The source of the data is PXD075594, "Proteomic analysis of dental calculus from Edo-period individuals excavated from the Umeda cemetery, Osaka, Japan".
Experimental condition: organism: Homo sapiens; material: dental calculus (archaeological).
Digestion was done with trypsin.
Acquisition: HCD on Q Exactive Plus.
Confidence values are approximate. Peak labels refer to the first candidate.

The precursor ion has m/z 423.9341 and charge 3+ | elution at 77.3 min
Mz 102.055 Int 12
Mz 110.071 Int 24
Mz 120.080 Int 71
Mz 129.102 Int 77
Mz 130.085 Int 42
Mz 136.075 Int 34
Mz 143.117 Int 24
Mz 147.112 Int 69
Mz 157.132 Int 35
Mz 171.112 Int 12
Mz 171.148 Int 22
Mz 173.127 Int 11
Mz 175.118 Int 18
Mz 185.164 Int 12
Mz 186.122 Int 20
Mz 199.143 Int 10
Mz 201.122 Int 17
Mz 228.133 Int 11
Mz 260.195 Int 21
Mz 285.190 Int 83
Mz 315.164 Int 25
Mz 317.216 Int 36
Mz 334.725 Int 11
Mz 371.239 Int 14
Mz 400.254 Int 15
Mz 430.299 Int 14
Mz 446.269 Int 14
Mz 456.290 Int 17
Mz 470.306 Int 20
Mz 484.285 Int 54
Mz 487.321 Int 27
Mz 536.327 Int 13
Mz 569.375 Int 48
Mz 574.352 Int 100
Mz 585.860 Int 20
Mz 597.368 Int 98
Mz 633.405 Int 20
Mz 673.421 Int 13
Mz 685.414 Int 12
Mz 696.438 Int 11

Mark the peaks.
147.112 = y1, 260.195 = y2, 317.216 = y3, 430.299 = y4, 487.321 = y5, 574.352 = y6, 673.421 = y7, 536.327 = y10++, 585.860 = y11++, 199.143 = b2, 484.285 = b4, 597.368 = b5, 696.438 = b6, 129.102 = y1-H2O, 130.085 = y1-NH3, 171.148 = a2, 456.290 = a4, 569.375 = a5, 143.117 = int GL-CO, 171.112 = int GL, 228.133 = int GLG, 315.164 = int SGLG, 102.055 = Imm-E

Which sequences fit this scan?
VVREIVSGLGLK
Match probability: 0.99